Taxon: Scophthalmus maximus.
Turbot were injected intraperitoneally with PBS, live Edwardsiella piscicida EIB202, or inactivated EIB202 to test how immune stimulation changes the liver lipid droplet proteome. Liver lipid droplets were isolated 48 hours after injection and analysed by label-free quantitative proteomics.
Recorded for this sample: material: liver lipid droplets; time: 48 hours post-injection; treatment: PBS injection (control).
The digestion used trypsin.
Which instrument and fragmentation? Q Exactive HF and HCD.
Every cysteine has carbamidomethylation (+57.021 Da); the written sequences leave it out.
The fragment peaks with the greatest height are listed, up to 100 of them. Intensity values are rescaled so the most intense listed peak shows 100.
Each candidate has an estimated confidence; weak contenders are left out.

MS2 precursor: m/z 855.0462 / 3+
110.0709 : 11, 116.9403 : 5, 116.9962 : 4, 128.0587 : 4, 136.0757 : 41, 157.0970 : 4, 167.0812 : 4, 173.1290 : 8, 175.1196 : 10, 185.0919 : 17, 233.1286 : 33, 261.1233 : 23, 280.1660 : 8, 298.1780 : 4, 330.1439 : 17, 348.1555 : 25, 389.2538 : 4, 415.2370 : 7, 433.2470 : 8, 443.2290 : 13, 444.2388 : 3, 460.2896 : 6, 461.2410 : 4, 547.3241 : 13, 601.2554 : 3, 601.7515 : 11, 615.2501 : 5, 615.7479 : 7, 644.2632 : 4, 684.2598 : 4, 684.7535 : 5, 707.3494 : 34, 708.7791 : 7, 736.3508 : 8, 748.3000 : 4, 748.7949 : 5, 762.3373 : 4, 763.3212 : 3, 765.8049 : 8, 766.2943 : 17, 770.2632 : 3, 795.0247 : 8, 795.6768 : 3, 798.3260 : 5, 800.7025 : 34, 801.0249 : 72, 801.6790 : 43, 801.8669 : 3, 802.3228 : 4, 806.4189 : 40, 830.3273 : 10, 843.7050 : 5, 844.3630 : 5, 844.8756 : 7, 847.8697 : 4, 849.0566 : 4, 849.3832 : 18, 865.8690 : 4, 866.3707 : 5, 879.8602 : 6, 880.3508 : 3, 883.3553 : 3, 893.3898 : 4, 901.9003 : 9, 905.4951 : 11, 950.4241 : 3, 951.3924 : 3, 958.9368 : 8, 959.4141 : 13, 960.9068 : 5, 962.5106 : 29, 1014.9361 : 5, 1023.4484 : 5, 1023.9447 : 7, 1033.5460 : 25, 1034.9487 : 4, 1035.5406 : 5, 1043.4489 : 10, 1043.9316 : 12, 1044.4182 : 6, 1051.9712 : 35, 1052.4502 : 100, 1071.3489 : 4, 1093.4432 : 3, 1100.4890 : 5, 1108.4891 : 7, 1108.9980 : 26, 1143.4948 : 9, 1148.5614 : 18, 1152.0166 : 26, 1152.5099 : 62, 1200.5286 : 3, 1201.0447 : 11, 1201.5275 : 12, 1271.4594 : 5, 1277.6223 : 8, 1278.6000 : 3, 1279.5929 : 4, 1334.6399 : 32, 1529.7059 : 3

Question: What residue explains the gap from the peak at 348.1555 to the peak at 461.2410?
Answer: A gap of 113.0855 fits leucine or isoleucine (L/I), residue mass 113.0841.

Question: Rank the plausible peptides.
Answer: YPSIGENNCGHGEDAGVVCSATIR
ID confidence: very high, 99%

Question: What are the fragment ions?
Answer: immonium H 110.0709; immonium Y 136.0757; GV internal 157.0970; PS-H2O internal 167.0812; y1 175.1196; PS internal 185.0919; a2 233.1286; b2 261.1233; PSI-H2O internal 280.1660; PSI internal 298.1780; b3-H2O 330.1439; b3 348.1555; y3 389.2538; a4 433.2470; b4-H2O 443.2290; y8-H2O++ 444.2388; y4 460.2896; b4 461.2410; y5 547.3241; b11++ 615.2501; b11++ isotope 615.7479; y6 707.3494; y14++ 736.3508; b14++ 765.8049; y7 806.4189; y16++ 844.8756; parent-H2O+++ 849.0566; parent-NH3+++ 849.3832; y17-NH3++ 893.3898; y17++ 901.9003; y8 905.4951; y18-NH3++ 950.4241; y18++ 958.9368; y9 962.5106; y19-NH3++ 1014.9361; y19++ 1023.4484; y19++ isotope 1023.9447; y10 1033.5460; y20-NH3++ 1043.4489; b20-NH3++ 1043.9316; y20++ 1051.9712; y21++ 1108.4891; y22-NH3++ 1143.4948; y11 1148.5614; y22++ 1152.0166; y22++ isotope 1152.5099; y23++ 1200.5286; y12 1277.6223; y13 1334.6399

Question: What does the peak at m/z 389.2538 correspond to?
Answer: Peak at m/z 389.2538, assigned y3: the last 3 residues (TIR), charge 1+.

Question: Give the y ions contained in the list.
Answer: y1, y3, y4, y5, y6, y7, y8, y9, y10, y11, y12, y13, y14, y16, y17, y18, y19, y20, y21, y22 and y23.

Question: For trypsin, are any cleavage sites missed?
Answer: None were missed.

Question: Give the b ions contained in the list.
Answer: b2, b3, b4, b11 and b14.